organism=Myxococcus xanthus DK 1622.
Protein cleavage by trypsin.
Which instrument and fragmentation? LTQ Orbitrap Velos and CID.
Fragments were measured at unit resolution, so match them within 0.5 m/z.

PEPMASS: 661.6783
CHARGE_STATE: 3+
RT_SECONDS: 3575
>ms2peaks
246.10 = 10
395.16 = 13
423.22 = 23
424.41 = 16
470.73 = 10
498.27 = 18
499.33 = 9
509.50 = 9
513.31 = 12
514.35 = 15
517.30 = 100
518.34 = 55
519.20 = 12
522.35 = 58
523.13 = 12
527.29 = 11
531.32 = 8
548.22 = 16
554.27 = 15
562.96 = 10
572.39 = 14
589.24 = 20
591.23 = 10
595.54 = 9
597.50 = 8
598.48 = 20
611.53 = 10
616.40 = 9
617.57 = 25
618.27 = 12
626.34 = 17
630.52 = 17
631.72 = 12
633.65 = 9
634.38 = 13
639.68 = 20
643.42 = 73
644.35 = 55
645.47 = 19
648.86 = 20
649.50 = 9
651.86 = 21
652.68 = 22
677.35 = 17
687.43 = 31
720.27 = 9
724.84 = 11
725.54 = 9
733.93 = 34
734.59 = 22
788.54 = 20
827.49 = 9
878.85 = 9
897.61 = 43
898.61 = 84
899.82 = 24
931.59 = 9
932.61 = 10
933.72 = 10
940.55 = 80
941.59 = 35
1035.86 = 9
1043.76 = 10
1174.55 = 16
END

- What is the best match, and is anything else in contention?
  PTIRDDEIPSATGIPSSAR, very high

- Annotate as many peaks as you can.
    246.10 y2
  517.30 y5
  630.52 y6
  687.43 y7
  788.54 y8
  522.35 y11++
  643.42 y13++
  827.49 b7
  940.55 b8
  562.96 b10++
  598.48 b11++
  648.86 b12++
  677.35 b13++
  733.93 b14++
  941.59 b8 isotope

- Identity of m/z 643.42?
  Ion: y13++. m/z: 643.42. Corresponds to the last 13 residues (EIPSATGIPSSAR), charge 2+.

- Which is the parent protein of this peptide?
  adenosine deaminase (BHS09_07510, A0AAE6FXB9), residues 2 to 20 (not unique: other genes encoding it, 1).

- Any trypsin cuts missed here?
  Missed after R4; count 1.

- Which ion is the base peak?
  Peak m/z 517.30 -> y5: the last 5 residues (PSSAR), charge 1+.